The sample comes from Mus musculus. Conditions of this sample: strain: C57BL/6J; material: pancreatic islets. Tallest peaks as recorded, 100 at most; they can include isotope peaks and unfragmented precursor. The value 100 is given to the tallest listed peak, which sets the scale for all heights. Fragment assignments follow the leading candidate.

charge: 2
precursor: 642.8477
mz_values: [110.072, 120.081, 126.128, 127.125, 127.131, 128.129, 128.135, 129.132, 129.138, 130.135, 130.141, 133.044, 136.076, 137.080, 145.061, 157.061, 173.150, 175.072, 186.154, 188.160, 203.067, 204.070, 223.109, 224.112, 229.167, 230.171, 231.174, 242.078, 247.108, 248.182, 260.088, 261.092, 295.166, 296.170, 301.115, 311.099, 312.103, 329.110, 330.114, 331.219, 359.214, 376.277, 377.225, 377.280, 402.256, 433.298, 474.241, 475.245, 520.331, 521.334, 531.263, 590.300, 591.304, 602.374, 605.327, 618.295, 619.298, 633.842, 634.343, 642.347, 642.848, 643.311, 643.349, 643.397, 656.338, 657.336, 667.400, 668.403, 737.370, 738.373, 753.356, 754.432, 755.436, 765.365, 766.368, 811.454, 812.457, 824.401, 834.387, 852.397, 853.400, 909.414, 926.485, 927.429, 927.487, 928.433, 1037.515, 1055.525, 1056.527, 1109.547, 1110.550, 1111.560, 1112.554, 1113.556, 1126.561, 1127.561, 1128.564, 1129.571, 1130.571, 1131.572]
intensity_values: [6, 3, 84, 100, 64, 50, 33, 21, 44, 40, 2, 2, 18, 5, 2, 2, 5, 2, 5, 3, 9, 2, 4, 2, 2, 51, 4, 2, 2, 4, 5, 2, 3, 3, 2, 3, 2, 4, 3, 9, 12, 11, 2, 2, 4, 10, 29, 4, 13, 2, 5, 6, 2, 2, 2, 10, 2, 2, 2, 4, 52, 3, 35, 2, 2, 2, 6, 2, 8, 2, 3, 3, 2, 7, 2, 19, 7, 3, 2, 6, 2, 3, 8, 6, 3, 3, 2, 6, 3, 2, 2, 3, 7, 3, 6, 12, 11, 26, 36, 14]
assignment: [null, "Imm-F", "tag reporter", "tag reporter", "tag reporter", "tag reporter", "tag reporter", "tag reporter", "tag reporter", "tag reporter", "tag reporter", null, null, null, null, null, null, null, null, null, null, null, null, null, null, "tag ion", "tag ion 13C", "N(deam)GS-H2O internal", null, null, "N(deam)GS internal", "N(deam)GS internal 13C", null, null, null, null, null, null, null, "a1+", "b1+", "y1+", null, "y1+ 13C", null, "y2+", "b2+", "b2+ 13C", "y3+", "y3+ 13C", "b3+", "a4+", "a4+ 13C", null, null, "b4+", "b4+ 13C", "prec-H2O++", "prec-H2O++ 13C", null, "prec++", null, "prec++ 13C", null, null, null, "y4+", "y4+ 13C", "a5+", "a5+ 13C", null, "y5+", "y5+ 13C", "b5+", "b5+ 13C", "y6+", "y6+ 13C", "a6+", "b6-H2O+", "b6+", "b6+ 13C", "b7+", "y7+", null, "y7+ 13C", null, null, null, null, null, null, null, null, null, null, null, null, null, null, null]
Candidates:
1) (tmt)-EN(deam)GSFSGK(tmt) - 0.99
Monoisotopic mass: 1283.6763 Da; Error: +3.5 ppm; Share of listed intensity explained: 75%; Bond coverage: 7 of 7; Observed mass: 1283.681 Da; Order not fixed by the main ion series: none